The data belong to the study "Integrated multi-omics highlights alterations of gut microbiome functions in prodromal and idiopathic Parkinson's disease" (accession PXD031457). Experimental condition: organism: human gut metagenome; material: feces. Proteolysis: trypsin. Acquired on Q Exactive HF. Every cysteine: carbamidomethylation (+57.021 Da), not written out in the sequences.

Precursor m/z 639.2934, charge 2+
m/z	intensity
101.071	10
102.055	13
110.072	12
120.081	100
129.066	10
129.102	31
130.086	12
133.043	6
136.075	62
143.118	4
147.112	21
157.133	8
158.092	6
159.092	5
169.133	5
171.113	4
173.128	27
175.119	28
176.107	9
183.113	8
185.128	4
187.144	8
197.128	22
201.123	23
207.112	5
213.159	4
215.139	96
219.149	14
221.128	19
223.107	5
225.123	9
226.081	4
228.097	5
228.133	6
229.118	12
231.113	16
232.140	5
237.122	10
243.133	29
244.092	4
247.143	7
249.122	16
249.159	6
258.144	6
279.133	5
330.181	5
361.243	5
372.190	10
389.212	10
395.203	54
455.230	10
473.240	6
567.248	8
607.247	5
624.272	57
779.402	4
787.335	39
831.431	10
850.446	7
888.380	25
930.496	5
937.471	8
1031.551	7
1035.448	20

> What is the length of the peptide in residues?
Its length is 11 residues.

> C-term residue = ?
R = arginine.

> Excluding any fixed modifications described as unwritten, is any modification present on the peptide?
No reportable modification.

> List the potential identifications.
EIFTYGGDYGR (0.99)

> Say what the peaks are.
* 175.119 = y1
* 232.140 = y2
* 395.203 = y3
* 567.248 = y5
* 624.272 = y6
* 787.335 = y7
* 888.380 = y8
* 1035.448 = y9
* 243.133 = b2
* 158.092 = y1-NH3
* 607.247 = y6-NH3
* 225.123 = b2-H2O
* 372.190 = b3-H2O
* 473.240 = b4-H2O
* 102.055 = a1
* 215.139 = a2
* 221.128 = internal-FT-CO
* 231.113 = internal-FT-H2O
* 249.122 = internal-FT
* 120.081 = Imm-F
* 136.075 = Imm-Y